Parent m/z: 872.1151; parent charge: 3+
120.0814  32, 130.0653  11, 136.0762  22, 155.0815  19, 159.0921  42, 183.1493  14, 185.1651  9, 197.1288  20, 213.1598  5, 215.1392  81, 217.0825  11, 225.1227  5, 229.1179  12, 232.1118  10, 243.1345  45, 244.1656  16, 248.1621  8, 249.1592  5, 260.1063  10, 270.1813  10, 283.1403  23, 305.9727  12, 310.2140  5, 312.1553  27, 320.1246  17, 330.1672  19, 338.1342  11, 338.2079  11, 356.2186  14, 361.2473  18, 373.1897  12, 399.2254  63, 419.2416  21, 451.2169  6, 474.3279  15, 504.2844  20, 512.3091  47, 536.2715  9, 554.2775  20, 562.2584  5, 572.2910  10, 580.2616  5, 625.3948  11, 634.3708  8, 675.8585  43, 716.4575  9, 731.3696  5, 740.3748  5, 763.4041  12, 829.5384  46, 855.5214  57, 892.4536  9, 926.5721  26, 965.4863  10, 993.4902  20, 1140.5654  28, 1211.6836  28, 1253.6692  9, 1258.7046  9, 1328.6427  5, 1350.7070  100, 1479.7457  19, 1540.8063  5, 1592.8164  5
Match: EILDTISSYLEPIFTEESKPFR
Confidence in the match: near certain
Mods: none
Monoisotopic mass: 2613.3214 Da
Precursor mass error: +0.8 ppm
Share of listed intensity explained: 51%
Bond coverage: 14 of 21
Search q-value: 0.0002
Protein: Elongation factor G (EF-G) (fusA1, Q18CA6)
Assigned peaks:
419.24  y3
634.37  y5
763.40  y6
892.45  y7
993.49  y8
1140.57  y9
1253.67  y10
1350.71  y11
675.86  y11²⁺
1479.75  y12
740.37  y12²⁺
1592.82  y13
965.49  y16²⁺
243.13  b2
356.22  b3
572.29  b5
731.37  y12-H2O²⁺
225.12  b2-H2O
338.21  b3-H2O
554.28  b5-H2O
215.14  a2
217.08  int(DT)
229.12  int(LD)
312.16  int(LDT-H2O)
320.12  int(SSY-H2O)
330.17  int(LDT)
338.13  int(SSY)
451.22  int(ISSY)
120.08  Imm-F
136.08  Imm-Y

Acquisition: Organism of origin: Clostridioides difficile 630. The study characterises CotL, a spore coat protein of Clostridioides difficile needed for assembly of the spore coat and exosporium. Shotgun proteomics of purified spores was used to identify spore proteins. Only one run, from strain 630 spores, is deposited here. Conditions of this sample: strain: 630; material: spores; extract: total spore proteins, urea 8 M. Digestion was done with trypsin. Peptides were fragmented with HCD and the spectra were recorded on Q Exactive HF.